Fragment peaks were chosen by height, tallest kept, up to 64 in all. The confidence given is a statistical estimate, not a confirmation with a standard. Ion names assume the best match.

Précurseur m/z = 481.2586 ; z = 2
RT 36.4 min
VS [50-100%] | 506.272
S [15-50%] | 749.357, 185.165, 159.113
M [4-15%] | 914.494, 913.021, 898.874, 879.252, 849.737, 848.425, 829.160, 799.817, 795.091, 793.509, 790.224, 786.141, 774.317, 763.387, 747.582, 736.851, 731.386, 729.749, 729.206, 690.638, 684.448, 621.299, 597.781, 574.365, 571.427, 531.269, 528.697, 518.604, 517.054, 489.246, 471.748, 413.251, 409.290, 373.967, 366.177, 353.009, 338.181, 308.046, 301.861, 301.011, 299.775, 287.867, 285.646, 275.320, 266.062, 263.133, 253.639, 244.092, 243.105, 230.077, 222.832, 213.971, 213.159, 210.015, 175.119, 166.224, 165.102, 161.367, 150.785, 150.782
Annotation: [(175.119, "y(1) +R"), (338.181, "y(2) +Y"), (506.272, "y(4) +PA"), (253.639, "y(4)(2+)"), (621.299, "y(5) +D"), (749.357, "y(6) +Q"), (848.425, "y(7) +V"), (213.159, "b(2) +LV"), (489.246, "y(4)-17"), (366.177, "y(6)-18(2+)"), (185.165, "a(2)"), (244.092, "int QD")]
Sequence: LVQDPAYR (99%)
Mods: none; Precursor mass error: -0.2 ppm; Share of listed intensity explained: 50%; Bond coverage: 6 of 7; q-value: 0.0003; Observed mass: 960.503 Da

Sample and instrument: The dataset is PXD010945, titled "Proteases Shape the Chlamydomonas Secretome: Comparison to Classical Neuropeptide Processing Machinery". Species of origin: Chlamydomonas reinhardtii. The digesting enzyme was trypsin. What were the spectra measured on? Orbitrap Fusion.